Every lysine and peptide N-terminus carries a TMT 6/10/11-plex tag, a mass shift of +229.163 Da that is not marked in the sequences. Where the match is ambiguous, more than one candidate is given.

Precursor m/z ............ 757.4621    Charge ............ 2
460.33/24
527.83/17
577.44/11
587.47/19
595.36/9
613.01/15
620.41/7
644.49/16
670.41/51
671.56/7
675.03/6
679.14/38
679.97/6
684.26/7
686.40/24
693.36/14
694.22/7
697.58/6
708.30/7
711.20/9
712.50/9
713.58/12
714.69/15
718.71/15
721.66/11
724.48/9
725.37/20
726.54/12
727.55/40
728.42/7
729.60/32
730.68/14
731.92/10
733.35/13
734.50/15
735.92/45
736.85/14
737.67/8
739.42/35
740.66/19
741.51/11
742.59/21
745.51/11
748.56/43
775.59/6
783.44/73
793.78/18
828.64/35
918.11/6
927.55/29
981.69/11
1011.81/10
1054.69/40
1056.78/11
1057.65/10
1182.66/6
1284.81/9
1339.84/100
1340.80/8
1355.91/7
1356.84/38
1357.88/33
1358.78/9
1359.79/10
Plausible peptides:
#1 KGLAPEVADR, high, 99%
Mods: only the fixed ones; Elemental formula: C61[13C]8H118N16[15N]2O19; Theoretical neutral mass: 1512.9030 Da; Explained intensity: 37%; Neutral mass: 1512.910 Da
Peak annotations: b9 1339.84, b9^2 670.41, precursor-18^2 748.56, b6 1054.69, b4 828.64, a3 729.60, y9 927.55, y6 686.40, y4 460.33, b1 587.47, b2 644.49, b8^2 613.01, b7^2 577.44, b9 13C 1340.80

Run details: Source organism: Homo sapiens. Protein in TEABC, TCEP reduction, MMTS alkylation, trypsin digestion, TMT 6-plex labelling and pooling; SCX fractionation then nano reversed-phase C18 LC-MS/MS on an Orbitrap Fusion Lumos. The digesting enzyme was trypsin. Instrument and fragmentation method: Orbitrap Fusion Lumos, CID. Fragment tolerance: 0.5 m/z.